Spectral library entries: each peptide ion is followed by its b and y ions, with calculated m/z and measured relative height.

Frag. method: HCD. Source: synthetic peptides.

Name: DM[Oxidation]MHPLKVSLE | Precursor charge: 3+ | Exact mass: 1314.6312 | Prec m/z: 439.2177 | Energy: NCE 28
         m/z         Int.   annotation
--------------------------------------
     148.060          100          y1+
     261.145           11          y2+
     263.070           13          b2+
     266.088            3         b4++
     393.242           60         y7++
     394.110            3          b3+
     461.771           21         y8++
     484.738            2         b8++
     527.292           23         y9++
     528.254            6         b9++
     531.169           11          b4+
     575.340           11          y5+
     584.796            2        b10++
     600.809           10        y10++
     688.424            6          y6+
     741.306            3          b6+
     785.477           40          y7+
     869.401            4          b7+

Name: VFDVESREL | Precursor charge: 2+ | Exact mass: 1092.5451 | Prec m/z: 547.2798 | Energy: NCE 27
         m/z         Int.   annotation
--------------------------------------
     132.102            1          y1+
     247.144           18          b2+
     261.145            1          y2+
     362.171           24          b3+
     366.698            1         y6++
     417.246            2          y3+
     424.211            1         y7++
     461.239            2          b4+
     481.733            1         b8++
     497.746            3         y8++
     504.278           16          y4+
     590.282            1          b5+
     633.320           33          y5+
     732.389           26          y6+
     833.415            1          b7+
     847.416          100          y7+
     962.458            1          b8+
     994.484           21          y8+

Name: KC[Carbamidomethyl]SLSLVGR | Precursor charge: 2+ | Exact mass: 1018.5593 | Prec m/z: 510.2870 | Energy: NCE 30
         m/z         Int.   annotation
--------------------------------------
     175.119            4          y1+
     232.140            7          y2+
     289.133           13          b2+
     331.209            6          y3+
     376.165            2          b3+
     444.293            6          y4+
     446.239            3         y8++
     489.249            3          b4+
     531.325           23          y5+
     576.281            1          b5+
     644.409           15          y6+
     689.365            1          b6+
     731.441           78          y7+
     788.433            2          b7+
     845.455            1          b8+
     891.472          100          y8+